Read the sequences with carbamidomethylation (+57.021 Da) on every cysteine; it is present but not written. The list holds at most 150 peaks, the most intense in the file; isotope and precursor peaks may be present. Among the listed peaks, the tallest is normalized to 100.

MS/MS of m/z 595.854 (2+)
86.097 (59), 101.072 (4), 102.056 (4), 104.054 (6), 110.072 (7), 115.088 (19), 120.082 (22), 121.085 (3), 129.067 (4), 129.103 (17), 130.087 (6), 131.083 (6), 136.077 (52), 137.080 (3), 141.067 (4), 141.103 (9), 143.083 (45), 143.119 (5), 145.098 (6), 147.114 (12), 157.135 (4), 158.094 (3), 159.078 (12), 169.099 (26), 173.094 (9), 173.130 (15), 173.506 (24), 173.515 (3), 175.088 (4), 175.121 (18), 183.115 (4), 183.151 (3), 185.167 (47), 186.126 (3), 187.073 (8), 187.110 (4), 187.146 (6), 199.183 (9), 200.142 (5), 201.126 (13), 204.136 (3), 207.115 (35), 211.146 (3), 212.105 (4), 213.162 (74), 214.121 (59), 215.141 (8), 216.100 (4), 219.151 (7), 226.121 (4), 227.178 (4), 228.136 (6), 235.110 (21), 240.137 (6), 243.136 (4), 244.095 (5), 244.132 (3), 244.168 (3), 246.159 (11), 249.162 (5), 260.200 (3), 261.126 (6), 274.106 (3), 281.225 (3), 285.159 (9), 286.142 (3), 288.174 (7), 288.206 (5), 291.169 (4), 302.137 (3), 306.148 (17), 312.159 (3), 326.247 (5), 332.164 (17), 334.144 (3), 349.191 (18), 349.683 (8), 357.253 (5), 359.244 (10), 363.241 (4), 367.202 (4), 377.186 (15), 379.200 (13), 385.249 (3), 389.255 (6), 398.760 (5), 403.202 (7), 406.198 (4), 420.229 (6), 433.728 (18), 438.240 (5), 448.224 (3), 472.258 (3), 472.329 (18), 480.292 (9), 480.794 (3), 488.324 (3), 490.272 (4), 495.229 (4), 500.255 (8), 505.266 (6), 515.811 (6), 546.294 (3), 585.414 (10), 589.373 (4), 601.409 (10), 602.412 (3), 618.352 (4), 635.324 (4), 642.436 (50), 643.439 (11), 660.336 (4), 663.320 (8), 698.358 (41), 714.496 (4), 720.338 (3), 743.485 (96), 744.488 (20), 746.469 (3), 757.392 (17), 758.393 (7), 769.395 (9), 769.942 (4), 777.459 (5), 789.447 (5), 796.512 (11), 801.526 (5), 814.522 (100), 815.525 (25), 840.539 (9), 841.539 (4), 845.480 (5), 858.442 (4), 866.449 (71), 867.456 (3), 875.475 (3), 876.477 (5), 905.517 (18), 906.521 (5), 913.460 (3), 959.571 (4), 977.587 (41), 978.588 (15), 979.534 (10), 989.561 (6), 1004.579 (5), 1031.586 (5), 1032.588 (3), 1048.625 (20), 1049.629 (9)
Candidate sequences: {"AAAYATGLLIAR": "99%"}
Mods: none; Cleavages seen: 10 of 11; Source protein: Large ribosomal subunit protein uL18 (RPL5, P26321); Protein positions: 96-107; Organism: Saccharomyces cerevisiae; Order not shown by the fragments: none
Labelled peaks: 86.10 (Imm-L/I); 115.09 (a2); 131.08 (TG-28 internal); 136.08 (Imm-Y); 137.08 (Imm-Y M+1); 141.07 (TG-18 internal); 143.08 (b2); 145.10 (AT-28 internal); 158.09 (y1-17); 159.08 (TG internal); 173.09 (AT internal); 175.12 (y1); 186.13 (a3); 199.18 (LL-28 internal); 207.12 (AY-28 internal); 214.12 (b3); 227.18 (LL internal); 235.11 (AY internal); 246.16 (y2); 306.15 (AAY internal); 349.19 (a4); 359.24 (y3); 363.24 (y7-18^2); 377.19 (b4); 385.25 (TGLL internal); 398.76 (y8-18^2); 420.23 (a5); 448.22 (b5); 472.33 (y4); 480.29 (y9-18^2); 480.79 (y9-18^2 M+1); 515.81 (y10-18^2); 585.41 (y5); 642.44 (y6); 643.44 (y6 M+1); 743.49 (y7); 744.49 (y7 M+1); 796.51 (y8-18); 814.52 (y8); 815.53 (y8 M+1); 959.57 (y9-18); 977.59 (y9); 978.59 (y9 M+1); 1048.63 (y10); 1049.63 (y10 M+1)

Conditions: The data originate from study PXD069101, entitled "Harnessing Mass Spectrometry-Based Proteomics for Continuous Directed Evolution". Species of origin: Saccharomyces cerevisiae. Sample conditions: method: nano C18 LC, Orbitrap Fusion DDA, label-free. enzyme=trypsin. Peptide fragmentation: HCD.